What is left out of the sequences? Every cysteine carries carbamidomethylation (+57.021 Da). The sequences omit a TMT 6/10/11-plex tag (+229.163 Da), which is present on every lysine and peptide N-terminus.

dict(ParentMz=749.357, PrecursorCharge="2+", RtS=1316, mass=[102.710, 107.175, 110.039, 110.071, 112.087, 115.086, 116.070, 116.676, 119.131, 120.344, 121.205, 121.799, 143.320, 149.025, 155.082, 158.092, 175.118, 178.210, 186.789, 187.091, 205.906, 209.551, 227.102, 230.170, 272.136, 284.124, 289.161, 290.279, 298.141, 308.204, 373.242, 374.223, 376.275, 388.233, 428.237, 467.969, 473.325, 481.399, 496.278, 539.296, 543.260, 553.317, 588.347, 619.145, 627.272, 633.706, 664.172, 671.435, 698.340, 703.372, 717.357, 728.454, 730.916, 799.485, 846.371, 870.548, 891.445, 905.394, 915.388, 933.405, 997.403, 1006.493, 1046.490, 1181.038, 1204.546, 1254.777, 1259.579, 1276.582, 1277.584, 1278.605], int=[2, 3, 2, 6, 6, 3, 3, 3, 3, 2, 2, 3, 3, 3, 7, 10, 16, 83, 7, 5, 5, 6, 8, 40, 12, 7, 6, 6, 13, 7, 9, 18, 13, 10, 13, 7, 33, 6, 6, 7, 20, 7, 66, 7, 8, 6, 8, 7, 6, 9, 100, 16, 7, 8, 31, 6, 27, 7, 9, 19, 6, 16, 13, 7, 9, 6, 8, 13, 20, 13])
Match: M[Oxidation]DDSTN[Deamidated]SLVGGR (0.99)
Mods: oxidation on M1 and deamidation on N6
Molecular formula: C56[13C]4H101N16[15N]O25S
Theoretical neutral mass: 1496.6980 Da
Explained intensity: 46%
Cleavages seen: 8 of 11
Protein: Starch-binding domain-containing protein 1 (Stbd1, Q8C7E7)
Observed mass: 1496.699 Da
Peak assignments:
- imm R-NH3, 112.087
- y1-NH3, 158.092
- y1, 175.118
- whole tag, 230.170
- y3-NH3, 272.136
- y3, 289.161
- y4, 388.233
- b2-CH4SO, 428.237
- b3-CH4SO, 543.260
- y6, 588.347
- y7, 703.372
- precursor-CH4SO^2+, 717.357
- b6-CH4SO, 846.371
- y9, 891.445
- b7-CH4SO, 933.405
- b7, 997.403
- y10, 1006.493

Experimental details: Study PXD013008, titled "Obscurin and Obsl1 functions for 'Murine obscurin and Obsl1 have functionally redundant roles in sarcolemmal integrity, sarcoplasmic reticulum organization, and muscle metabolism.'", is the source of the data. The sample was taken from Mus musculus. The sample: run type: fraction series; material: tibialis anterior muscle. Proteins were subjected to digestion with trypsin. Tandem mass spectra were obtained on LTQ Orbitrap Elite by means of HCD fragmentation.